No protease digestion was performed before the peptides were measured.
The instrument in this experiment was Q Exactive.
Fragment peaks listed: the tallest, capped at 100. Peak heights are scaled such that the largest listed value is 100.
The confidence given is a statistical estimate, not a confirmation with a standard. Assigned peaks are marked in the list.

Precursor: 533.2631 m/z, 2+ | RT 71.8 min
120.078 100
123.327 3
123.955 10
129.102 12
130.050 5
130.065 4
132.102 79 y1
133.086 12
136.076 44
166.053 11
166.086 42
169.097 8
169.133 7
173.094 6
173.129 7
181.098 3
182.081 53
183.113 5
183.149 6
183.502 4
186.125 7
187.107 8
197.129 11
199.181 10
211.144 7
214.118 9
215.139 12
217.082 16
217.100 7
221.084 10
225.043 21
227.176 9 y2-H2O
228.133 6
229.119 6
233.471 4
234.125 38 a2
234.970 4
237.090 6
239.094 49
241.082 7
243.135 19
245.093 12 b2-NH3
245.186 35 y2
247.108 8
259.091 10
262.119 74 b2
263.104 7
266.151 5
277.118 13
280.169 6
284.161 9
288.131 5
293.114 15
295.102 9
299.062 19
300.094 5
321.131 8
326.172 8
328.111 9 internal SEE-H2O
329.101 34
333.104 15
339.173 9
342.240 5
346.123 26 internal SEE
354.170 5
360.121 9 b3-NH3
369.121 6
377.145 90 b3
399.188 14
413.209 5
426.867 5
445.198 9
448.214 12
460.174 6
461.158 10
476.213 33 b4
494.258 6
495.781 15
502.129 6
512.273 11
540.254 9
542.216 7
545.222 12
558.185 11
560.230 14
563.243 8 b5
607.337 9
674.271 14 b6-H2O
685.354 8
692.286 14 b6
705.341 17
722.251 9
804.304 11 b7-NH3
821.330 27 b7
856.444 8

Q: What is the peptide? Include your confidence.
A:
1) NFDVSEELL (confidence 99%)

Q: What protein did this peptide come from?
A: General transcription factor II-I repeat domain-containing protein 2A (GTF2IRD2, Q86UP8), residues 573 to 581; the same sequence is also encoded elsewhere (other genes: 1).